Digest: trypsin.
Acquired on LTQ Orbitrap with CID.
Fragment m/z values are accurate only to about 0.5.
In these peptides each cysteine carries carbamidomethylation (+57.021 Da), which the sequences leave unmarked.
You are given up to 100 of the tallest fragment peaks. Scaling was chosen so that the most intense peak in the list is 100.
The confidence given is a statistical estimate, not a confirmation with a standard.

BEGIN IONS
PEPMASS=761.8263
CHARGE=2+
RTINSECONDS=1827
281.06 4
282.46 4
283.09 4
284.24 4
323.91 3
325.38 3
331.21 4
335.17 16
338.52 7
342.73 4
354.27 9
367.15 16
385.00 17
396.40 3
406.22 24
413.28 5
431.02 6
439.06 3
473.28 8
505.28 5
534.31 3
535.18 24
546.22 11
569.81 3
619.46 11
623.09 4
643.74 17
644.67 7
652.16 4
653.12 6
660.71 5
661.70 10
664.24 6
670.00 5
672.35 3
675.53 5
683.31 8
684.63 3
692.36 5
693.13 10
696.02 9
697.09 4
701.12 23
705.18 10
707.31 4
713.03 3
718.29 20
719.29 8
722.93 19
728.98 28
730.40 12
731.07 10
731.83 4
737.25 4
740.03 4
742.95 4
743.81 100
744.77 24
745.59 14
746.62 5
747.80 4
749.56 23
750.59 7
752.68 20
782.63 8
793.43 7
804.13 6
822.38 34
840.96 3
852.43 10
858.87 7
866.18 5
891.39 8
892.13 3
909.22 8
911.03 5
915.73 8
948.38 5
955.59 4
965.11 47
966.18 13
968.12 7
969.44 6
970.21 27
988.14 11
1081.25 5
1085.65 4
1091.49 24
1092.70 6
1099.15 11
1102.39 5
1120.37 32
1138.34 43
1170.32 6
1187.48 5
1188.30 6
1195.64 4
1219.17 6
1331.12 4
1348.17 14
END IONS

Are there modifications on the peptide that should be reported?
Yes, the peptide is modified: acetylation on the N-terminus.

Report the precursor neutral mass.
Multiplying (m/z − 1.00728) by 2 gives a neutral mass of 1521.638 Da.

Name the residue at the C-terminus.
Arginine, written R.

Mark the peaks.
335.17 y2, 406.22 y3, 535.18 y4, 664.24 y5, 822.38 y7, 909.22 y8, 1081.25 y10, 1138.34 y11, 619.46 y12++, 705.18 y14++, 385.00 b4, 701.12 b8, 988.14 b11, 1188.30 b13, 948.38 y9-H2O, 367.15 b4-H2O, 683.31 b8-H2O, 970.21 b11-H2O, 1170.32 b13-H2O, 752.68 prec-H2O++

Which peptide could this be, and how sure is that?
(+42.01)-AATVGDGSGTEEACR
Confidence: high
Other candidates: none

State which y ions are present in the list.
y2, y3, y4, y5, y7, y8, y10, y11, y12 and y14.

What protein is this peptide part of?
Heat shock factor 2-binding protein (Hsf2bp, Q9D4G2), residues 2 to 16.

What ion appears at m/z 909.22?
Ion y8 is the peak at m/z 909.22: the last 8 residues (SGTEEACR), charge 1+.

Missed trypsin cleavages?
No.